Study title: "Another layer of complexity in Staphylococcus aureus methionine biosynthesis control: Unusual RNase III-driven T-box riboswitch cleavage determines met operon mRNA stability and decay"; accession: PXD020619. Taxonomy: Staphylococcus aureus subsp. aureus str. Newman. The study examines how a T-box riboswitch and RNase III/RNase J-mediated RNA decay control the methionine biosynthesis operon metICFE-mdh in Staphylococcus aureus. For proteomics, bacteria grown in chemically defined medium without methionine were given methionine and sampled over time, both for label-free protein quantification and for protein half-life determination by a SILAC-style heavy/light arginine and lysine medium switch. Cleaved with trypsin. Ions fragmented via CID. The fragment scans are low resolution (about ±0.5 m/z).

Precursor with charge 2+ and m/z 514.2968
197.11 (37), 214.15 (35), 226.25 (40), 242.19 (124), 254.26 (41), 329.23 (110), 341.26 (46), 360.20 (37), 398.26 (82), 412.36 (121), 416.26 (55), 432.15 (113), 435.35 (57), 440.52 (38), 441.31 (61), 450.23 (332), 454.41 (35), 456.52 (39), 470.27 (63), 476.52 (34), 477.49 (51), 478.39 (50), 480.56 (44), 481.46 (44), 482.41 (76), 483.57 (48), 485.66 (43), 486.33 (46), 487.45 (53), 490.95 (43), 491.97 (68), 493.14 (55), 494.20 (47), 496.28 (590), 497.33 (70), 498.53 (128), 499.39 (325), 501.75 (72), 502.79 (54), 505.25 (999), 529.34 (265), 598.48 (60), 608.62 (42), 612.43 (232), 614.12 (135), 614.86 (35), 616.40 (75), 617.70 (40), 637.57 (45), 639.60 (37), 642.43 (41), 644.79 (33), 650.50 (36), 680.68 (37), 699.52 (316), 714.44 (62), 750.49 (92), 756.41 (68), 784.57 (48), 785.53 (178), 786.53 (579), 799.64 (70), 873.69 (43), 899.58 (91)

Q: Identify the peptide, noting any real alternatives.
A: GALSSLSSVAK(+8.01) - 99%

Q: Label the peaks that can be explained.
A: a3 (214.15), y2 (226.25), b3 (242.19), b4 (329.23), b5-H2O (398.26), y4 (412.36), b5 (416.26), y9^2+ (450.23), y5-NH3 (482.41), y5 (499.39), p-H2O^2+ (505.25), b6 (529.34), b7-H2O (598.48), y6 (612.43), b7 (616.40), y7 (699.52), b9-H2O (784.57), y8 (786.53), y9 (899.58)

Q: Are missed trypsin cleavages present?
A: No site was missed.

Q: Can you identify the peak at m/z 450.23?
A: The peak at m/z 450.23 is y9^2+: the last 9 residues (LSSLSSVAK), charge 2+.

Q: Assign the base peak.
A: The ion p-H2O^2+ gives the peak at m/z 505.25; it corresponds to the whole peptide after loss of water.